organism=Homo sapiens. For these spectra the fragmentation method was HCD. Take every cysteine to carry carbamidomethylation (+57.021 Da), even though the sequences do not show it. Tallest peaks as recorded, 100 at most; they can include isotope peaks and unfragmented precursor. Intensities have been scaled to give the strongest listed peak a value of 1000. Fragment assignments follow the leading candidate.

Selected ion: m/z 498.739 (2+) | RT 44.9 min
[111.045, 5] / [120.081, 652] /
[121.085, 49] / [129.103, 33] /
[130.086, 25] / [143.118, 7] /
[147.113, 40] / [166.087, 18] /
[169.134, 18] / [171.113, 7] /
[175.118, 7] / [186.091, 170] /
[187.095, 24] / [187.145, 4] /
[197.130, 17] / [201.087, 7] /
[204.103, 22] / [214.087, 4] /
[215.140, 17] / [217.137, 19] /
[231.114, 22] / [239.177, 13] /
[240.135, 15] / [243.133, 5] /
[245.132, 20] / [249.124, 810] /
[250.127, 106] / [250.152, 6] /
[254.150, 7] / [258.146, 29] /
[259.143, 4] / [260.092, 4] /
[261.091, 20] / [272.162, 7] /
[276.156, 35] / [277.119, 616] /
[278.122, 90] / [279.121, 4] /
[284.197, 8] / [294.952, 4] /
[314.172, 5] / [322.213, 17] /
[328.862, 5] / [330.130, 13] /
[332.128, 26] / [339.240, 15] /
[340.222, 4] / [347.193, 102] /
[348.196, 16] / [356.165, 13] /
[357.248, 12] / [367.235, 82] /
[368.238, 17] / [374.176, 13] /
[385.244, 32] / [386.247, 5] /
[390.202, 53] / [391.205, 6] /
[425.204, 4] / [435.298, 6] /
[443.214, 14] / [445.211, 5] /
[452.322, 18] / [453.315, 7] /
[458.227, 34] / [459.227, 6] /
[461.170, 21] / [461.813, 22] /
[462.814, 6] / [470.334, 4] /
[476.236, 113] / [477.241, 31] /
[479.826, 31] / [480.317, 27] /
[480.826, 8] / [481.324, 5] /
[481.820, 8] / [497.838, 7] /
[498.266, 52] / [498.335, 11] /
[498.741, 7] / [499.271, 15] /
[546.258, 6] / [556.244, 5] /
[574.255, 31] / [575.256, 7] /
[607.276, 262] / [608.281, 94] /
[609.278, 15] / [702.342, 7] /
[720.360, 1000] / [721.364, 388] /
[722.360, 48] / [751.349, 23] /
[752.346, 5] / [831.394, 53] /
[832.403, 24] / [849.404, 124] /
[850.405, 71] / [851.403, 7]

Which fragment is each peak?
147.113 = y1 +K; 276.156 = y2 +E; 347.193 = y3 +A; 476.236 = y4 +E; 607.276 = y5 +M; 720.360 = y6 +L; 849.404 = y7 +E; 425.204 = y7++; 277.119 = b2 +FE; 390.202 = b3 +L; 129.103 = y1-H2O; 130.086 = y1-NH3; 258.146 = y2-H2O; 458.227 = y4-H2O; 831.394 = y7-H2O; 249.124 = a2; 498.741 = precursor++; 201.087 = internal EA; 215.140 = internal EL-CO; 217.137 = internal LM-CO; 243.133 = internal EL; 245.132 = internal LM; 261.091 = internal ME; 330.130 = internal EAE; 332.128 = internal MEA; 356.165 = internal ELM-H2O; 374.176 = internal ELM; 445.211 = internal LMEA; 461.170 = internal MEAE; 120.081 = imm(F); 121.085 = imm(F) iso1; 250.127 = a2 iso1; 278.122 = b2 iso1; 348.196 = y3 iso1; 391.205 = b3 iso1; 459.227 = y4-H2O iso1; 477.241 = y4 iso1; 608.281 = y5 iso1; 721.364 = y6 iso1; 832.403 = y7-H2O iso1; 850.405 = y7 iso1; 851.403 = y7 iso2

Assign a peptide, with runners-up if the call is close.
  FELMEAEK - 0.99

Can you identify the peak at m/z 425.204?
It is y7++ at m/z 425.204: the last 7 residues (ELMEAEK), charge 2+.

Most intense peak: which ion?
m/z 720.360 represents y6, namely the last 6 residues (LMEAEK), charge 1+.

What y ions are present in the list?
y1, y2, y3, y4, y5, y6 and y7.